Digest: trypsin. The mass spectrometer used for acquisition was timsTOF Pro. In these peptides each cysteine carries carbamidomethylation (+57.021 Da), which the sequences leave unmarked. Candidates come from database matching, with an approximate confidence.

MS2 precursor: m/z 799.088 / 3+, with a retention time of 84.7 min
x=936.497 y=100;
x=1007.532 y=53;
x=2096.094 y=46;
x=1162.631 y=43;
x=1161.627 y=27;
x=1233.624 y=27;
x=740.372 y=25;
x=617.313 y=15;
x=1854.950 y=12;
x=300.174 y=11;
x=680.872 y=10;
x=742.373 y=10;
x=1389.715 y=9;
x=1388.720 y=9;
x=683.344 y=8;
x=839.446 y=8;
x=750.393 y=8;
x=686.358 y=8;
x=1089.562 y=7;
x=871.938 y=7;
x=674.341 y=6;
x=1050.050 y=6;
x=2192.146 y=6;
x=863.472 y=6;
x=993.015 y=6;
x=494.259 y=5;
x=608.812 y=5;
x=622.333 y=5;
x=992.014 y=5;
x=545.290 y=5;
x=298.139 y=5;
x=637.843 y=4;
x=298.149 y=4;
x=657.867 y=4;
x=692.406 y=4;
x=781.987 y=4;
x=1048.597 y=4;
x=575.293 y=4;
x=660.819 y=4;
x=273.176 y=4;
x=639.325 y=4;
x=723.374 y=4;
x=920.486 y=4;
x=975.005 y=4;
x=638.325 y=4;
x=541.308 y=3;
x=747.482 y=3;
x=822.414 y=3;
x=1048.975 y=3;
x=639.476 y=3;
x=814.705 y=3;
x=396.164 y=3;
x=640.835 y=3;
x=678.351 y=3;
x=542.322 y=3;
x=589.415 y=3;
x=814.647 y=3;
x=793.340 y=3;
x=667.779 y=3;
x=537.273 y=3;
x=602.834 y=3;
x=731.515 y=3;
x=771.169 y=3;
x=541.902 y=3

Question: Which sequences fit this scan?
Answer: WILQLSHGLNPEAPVGMYTLR
Assignment confidence: 99%

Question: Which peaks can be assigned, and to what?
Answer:
* 298.14 = internal PEA
* 300.17 = b2
* 494.26 = internal PEAPV
* 541.31 = b4
* 608.81 = y11-NH3++
* 617.31 = y11++
* 674.34 = y12++
* 683.34 = y5
* 686.36 = b12-NH3++
* 740.37 = y6
* 750.39 = y14-H2O++
* 822.41 = y7-NH3
* 839.45 = y7
* 936.50 = y8
* 992.01 = y18++
* 1007.53 = y9
* 1048.60 = b9
* 1162.63 = b10
* 1233.62 = y11
* 1388.72 = b12
* 1389.72 = b12 13C
* 1854.95 = y17
* 2096.09 = y19
* 2192.15 = y20-NH3

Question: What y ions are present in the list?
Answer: y5, y6, y7, y8, y9, y11, y12, y17, y18 and y19.

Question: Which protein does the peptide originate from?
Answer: Alpha-2-macroglobulin-like (LOC109108327, A0A8C1N7A8, Cyprinus carpio), residues 203 to 223 (shared; other genes: 1).